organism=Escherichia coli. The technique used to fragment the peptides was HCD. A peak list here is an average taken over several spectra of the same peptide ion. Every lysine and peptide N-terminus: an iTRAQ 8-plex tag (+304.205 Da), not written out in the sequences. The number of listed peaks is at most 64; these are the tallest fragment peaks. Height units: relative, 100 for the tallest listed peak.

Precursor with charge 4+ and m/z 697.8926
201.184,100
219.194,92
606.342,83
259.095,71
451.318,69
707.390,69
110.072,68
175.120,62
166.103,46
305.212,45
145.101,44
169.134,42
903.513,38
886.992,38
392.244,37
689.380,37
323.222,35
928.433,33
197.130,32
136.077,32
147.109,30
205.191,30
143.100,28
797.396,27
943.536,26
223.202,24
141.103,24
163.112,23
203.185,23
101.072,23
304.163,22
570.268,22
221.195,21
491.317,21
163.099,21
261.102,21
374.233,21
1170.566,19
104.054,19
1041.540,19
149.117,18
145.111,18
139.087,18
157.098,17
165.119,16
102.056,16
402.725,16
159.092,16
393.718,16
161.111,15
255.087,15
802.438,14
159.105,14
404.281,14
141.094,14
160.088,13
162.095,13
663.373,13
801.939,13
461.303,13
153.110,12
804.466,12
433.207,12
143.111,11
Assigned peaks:
y1	175.120
y2	304.163
y3	433.207
y4	570.268
y6	797.396
y7	928.433
y9	1170.566
y10++	801.939
y12++	886.992
y13++	943.536
b1	392.244
b2	491.317
b3	606.342
b4	707.390
b6	903.513
b4-H2O	689.380
immonium Q	101.072
immonium E	102.056
immonium M	104.054
immonium H	110.072
cleaved tag	305.212
y10++ M+1	802.438
Assignment: SVDTPVIGLKELMVQHEER - 0.99
Mods: only the fixed ones
Molecular formula: C108[13C]14H206N32[15N]2O37S
Monoisotopic mass: 2787.5414 Da
Intensity explained: 39%
Source protein: Cytochrome bd-I ubiquinol oxidase subunit 1 (cydA, P0ABJ9)
Position in protein: 299-317
Organism: Escherichia coli
Residues whose order the peaks leave open: P5-V6, G8-L9, E11-L12, V14-Q15